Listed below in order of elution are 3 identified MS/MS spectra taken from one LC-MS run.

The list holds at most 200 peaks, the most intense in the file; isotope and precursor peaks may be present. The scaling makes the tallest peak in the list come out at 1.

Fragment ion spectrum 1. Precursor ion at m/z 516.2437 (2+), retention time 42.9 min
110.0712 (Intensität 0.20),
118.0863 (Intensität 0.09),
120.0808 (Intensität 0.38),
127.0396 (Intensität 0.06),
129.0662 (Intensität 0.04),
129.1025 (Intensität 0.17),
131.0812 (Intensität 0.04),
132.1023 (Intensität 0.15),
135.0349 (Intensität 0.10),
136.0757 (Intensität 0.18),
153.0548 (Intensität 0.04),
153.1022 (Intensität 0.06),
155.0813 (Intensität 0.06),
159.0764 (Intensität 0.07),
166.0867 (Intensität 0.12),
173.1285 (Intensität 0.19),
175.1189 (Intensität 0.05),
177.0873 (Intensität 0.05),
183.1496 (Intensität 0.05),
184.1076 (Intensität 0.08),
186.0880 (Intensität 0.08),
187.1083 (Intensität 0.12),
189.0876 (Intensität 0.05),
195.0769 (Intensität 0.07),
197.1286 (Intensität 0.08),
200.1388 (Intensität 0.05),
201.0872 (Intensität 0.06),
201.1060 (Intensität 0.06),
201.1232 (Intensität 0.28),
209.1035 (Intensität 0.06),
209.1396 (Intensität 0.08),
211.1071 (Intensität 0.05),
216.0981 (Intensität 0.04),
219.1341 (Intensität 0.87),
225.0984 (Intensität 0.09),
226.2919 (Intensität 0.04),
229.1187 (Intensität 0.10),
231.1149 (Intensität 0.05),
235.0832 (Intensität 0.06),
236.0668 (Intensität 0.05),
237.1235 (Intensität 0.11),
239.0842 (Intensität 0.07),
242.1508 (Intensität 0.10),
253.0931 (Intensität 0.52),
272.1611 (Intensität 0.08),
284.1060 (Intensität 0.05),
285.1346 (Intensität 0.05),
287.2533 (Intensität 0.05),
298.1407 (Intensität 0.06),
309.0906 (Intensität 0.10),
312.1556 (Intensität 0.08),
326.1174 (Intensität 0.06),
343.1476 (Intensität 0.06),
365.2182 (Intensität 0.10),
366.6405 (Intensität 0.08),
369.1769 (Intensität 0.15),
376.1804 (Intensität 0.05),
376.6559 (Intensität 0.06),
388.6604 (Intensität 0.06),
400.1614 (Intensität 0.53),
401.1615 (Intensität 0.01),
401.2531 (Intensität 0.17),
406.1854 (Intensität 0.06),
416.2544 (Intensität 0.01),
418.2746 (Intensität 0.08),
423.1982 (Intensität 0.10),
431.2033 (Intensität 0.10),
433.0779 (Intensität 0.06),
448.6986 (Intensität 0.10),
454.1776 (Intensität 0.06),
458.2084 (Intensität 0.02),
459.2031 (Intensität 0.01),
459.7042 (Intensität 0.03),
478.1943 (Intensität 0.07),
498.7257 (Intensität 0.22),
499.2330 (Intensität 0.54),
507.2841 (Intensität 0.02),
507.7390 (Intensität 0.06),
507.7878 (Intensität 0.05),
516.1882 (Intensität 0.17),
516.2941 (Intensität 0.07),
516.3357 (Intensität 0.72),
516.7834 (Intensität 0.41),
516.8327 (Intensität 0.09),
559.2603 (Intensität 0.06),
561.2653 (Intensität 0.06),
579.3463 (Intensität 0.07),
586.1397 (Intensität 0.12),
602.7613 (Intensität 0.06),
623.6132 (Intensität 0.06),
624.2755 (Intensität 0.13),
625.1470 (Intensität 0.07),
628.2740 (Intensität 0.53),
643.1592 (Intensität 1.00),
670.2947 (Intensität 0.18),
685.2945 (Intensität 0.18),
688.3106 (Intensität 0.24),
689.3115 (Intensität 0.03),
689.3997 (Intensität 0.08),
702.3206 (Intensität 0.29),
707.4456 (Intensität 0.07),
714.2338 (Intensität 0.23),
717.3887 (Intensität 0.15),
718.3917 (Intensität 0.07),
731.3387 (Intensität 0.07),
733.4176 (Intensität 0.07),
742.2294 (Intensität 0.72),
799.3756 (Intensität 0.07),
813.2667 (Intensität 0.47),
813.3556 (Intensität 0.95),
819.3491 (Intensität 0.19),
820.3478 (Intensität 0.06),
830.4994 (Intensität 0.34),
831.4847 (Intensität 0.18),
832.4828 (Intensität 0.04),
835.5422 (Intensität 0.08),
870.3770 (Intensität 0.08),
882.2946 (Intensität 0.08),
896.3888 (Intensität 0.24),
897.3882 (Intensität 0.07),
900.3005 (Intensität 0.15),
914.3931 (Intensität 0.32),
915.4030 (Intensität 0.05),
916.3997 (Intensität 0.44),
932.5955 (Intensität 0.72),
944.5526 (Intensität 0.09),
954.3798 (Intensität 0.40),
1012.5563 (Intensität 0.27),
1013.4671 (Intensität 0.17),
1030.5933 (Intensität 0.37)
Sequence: DHFVEGQTV
Confidence: 99%
PTMs: none
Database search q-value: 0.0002
Assignments: [(110.0712, "imm. H"), (118.0863, "y_1+"), (120.0808, "imm. F"), (201.1232, "y_2-H2O+"), (219.1341, "y_2+"), (225.0984, "a_2+"), (235.0832, "b_2-H2O+"), (253.0931, "b_2+"), (343.1476, "b_6++"), (400.1614, "b_3+"), (401.1615, "b_3+ iso1"), (448.6986, "b_8-H2O++"), (499.2330, "b_4+"), (628.2740, "b_5+"), (685.2945, "b_6+"), (813.3556, "b_7+"), (896.3888, "b_8-H2O+"), (897.3882, "b_8-H2O+ iso1"), (914.3931, "b_8+"), (915.4030, "b_8+ iso1")]
Likely also present: NPMEQGHFA (2+, m/z 515.72): y_2+ 237.1235, y_4+ 431.2033, y_5+ 559.2603, y_7+ 819.3491, y_8+ 916.3997

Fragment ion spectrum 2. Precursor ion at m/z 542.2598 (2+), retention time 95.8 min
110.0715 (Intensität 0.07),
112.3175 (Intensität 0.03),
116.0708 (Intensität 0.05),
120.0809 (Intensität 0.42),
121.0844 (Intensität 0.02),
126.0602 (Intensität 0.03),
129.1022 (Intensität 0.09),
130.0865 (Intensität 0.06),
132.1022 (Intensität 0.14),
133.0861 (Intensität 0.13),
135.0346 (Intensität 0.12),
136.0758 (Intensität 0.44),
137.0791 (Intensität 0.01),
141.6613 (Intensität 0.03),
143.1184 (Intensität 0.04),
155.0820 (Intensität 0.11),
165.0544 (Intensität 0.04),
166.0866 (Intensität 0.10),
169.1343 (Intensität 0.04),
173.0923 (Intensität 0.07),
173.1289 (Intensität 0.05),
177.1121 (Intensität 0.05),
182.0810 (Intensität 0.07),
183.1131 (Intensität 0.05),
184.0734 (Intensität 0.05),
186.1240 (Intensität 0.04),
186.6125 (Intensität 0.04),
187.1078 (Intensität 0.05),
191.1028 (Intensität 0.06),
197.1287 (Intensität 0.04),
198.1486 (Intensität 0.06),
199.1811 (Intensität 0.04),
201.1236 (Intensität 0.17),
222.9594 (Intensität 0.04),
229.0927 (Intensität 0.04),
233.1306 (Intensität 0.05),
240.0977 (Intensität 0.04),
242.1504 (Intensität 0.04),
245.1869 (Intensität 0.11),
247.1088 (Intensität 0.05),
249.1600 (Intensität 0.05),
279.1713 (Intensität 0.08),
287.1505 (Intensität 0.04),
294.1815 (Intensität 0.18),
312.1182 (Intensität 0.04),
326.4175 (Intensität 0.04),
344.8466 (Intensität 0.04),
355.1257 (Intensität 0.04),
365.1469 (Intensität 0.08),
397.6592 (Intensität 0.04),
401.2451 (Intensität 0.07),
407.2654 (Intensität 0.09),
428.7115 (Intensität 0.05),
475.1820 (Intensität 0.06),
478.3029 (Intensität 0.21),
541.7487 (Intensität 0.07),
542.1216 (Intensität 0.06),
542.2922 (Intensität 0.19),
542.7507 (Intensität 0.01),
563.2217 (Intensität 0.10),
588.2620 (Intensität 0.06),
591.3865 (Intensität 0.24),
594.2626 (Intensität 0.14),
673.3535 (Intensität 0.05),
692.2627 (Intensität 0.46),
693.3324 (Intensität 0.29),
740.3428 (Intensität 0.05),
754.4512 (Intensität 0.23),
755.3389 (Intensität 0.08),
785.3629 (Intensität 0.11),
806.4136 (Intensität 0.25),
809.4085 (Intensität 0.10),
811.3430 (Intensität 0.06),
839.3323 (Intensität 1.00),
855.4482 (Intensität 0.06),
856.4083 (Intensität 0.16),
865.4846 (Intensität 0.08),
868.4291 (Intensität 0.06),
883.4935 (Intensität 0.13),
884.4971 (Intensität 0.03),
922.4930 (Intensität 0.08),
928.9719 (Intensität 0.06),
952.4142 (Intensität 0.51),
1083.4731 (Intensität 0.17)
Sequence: (-17.03)-QQDAHEFLI
Confidence: 99%
PTMs: cyclisation to pyroglutamate on the N-terminus
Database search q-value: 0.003
Assignments: [(110.0715, "imm. H"), (120.0809, "imm. F"), (121.0844, "imm. F iso1"), (132.1022, "y_1+"), (240.0977, "b_2+"), (245.1869, "y_2+"), (355.1257, "b_3+"), (563.2217, "b_5+"), (692.2627, "b_6+"), (811.3430, "a_7+"), (839.3323, "b_7+"), (952.4142, "b_8+")]

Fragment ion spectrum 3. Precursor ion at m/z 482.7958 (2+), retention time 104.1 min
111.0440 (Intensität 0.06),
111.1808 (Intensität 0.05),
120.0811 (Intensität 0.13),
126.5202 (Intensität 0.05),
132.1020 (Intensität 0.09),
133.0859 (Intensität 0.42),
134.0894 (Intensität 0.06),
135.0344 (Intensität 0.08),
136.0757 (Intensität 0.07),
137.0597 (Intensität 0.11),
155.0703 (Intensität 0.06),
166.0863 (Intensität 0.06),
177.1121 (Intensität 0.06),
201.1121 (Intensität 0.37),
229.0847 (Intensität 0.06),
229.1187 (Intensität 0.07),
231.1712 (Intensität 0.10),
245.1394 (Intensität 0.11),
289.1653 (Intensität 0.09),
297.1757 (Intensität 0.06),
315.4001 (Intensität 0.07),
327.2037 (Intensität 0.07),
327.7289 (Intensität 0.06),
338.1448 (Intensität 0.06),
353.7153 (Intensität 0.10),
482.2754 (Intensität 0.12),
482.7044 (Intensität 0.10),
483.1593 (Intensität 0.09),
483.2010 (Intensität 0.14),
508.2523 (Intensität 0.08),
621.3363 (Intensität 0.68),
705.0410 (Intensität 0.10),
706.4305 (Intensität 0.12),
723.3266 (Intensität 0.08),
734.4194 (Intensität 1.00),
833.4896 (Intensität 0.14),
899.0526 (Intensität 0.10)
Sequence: AHELGLLVI
Confidence: 99%
PTMs: none
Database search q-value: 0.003
Assignments: [(132.1020, "y_1+"), (231.1712, "y_2+"), (338.1448, "b_3+"), (508.2523, "b_5+"), (621.3363, "b_6+"), (706.4305, "a_7+"), (734.4194, "b_7+"), (833.4896, "b_8+")]

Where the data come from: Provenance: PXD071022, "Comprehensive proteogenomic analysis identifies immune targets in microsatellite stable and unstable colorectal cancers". Sample source (organism): Homo sapiens. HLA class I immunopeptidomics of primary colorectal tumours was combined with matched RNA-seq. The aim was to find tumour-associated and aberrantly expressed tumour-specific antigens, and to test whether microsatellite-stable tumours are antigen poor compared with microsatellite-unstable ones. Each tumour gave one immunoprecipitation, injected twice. Conditions of this sample: material: primary tumor tissue (colon); clinical group: colorectal adenocarcinoma; extract: HLA class I peptides (W6/32 immunoprecipitation). Digestion: none; peptides measured without protease treatment. The peptides were measured on Orbitrap Ascend.